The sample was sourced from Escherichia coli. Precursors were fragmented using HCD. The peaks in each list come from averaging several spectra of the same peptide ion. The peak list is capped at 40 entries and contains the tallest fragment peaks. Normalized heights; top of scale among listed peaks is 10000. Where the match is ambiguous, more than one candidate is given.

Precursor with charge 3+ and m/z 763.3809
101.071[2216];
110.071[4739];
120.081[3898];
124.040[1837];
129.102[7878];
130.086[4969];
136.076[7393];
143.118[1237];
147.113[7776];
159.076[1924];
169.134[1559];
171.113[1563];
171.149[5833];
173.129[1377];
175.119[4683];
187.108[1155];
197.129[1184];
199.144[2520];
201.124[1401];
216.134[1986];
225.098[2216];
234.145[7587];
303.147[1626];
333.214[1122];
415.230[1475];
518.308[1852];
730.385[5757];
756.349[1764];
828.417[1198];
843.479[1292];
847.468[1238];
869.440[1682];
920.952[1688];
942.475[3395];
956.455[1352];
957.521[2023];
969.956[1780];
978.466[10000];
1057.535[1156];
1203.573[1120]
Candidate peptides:
1. VVYRPDINQGNYLTANDVSK with a sodium ion in place of a proton (+21.982 Da) (unlocalised), 99%
Protein match: Outer membrane protein assembly factor BamE (bamE, P0A937); Residues: 26-45; Taxon: Escherichia coli
Marked peaks:
mz,ion
147.113,y1+
234.145,y2+
333.214,y3+
756.349,y7+
869.440,y8+
1203.573,y11+
199.144,b2+
518.308,b4+
730.385,b6+
843.479,b7+
957.521,b8+
978.466,b17++
129.102,y1-H2O+
130.086,y1-NH3+
216.134,y2-H2O+
969.956,b17-NH3++
171.149,a2+
187.108,internal VS
101.071,immonium Q
136.076,immonium Y